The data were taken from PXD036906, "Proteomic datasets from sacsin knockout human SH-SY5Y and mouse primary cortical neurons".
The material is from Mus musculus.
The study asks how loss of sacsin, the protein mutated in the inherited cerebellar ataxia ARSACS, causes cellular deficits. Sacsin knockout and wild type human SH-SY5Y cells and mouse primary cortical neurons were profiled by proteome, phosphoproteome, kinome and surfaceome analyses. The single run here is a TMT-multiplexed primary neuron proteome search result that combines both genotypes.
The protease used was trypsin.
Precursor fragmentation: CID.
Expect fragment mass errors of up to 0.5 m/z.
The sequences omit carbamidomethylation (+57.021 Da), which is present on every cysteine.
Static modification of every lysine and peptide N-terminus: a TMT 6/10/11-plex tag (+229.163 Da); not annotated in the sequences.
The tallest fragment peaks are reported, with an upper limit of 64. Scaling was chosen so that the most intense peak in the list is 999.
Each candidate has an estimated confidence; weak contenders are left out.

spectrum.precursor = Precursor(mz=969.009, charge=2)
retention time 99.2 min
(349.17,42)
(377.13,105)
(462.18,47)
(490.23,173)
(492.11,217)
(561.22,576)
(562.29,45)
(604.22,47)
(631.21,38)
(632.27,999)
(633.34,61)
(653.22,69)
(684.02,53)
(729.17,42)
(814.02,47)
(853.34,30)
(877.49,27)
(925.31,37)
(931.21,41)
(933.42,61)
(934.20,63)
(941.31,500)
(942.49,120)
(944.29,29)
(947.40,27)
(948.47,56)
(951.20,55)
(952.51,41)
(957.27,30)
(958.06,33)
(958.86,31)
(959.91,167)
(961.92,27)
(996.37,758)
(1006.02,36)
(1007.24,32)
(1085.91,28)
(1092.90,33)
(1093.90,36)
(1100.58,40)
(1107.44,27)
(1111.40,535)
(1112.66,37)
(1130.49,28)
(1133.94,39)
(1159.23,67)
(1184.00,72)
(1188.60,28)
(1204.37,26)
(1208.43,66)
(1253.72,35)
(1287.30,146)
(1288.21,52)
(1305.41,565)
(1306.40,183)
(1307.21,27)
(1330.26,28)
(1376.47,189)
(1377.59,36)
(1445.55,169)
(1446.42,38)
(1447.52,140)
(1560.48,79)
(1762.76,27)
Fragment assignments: 492.11: y4, 996.37: y9, 1111.40: y10 +N(deam), 1208.43: y11 +P, 1305.41: y12 +P, 653.22: y12++, 1376.47: y13 +A, 1447.52: y14 +A, 377.13: b1 +F, 490.23: b2 +L, 561.22: b3 +A, 632.27: b4 +A, 729.17: b5 +P, 941.31: b7 +PN(deam), 1445.55: b12, 1762.76: b15 +AVF, 349.17: a1, 462.18: a2, 604.22: a4, 959.91: prec-H2O++, 562.29: b3 iso1, 633.34: b4 iso1, 942.49: b7 iso1, 1306.40: y12 iso1, 1377.59: y13 iso1, 1446.42: b12 iso1
Leading candidate: FLAAPPN(deam)GNFADAVFR
Assignment confidence: 0.99
Modified residues: deamidation on N7
Elemental formula: C88[13C]4H134N21[15N]O24
Monoisotopic mass: 1936.0046 Da
Bond coverage: 9 of 15
Species: Mus musculus
Observed mass: 1936.003 Da